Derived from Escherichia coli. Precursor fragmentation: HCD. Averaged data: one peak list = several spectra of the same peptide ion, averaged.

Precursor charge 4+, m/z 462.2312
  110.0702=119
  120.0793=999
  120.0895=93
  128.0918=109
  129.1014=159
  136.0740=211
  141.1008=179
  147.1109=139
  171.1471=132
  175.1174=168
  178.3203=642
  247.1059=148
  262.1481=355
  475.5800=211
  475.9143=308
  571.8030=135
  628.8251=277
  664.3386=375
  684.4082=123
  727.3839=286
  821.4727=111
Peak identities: 147.11: y1 +K | 684.41: y6 | 821.47: y7 +H | 571.80: y10 2+ +YSA | 628.83: y11 2+ +N | 664.34: y12 2+ +A | 475.58: y13 3+ +P | 129.10: y1-H2O | 247.11: a2 | 110.07: imm H | 120.08: imm F | 136.07: imm Y | 475.91: y13 3+ M+1
Plausible peptides:
#1 E[-18.0106]YFPANYSAHGRPNIK	highly likely
Mods: cyclisation to pyroglutamate on E1
Molecular formula: C85H120N24O23
Monoisotopic mass: 1844.8958 Da
Protein match: Ribonuclease E (rne, P21513)
Location: 76-91